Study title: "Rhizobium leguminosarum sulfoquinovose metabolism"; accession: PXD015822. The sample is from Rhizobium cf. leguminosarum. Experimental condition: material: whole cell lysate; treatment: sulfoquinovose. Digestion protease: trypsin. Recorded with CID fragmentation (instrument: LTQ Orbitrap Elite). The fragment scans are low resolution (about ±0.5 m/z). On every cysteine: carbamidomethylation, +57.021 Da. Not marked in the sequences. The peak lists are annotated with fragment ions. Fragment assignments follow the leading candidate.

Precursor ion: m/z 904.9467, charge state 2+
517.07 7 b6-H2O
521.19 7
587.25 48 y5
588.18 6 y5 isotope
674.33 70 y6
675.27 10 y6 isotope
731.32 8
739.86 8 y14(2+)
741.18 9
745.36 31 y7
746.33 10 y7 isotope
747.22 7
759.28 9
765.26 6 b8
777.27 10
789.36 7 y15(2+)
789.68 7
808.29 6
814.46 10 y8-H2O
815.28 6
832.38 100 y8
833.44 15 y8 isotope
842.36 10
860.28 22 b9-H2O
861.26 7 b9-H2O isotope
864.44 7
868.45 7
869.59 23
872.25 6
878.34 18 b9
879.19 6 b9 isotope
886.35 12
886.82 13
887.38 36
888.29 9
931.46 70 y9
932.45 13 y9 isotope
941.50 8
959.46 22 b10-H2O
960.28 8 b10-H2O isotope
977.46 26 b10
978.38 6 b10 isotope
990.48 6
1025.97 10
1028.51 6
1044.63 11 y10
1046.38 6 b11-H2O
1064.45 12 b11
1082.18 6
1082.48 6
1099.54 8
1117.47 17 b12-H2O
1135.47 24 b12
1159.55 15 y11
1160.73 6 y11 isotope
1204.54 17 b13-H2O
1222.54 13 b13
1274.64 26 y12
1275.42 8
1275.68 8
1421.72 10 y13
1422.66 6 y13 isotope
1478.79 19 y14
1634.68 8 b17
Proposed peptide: SGSVGFDDIVSASPAMLR, low; alternatively SGSVGFDDIVSASPAMIR, low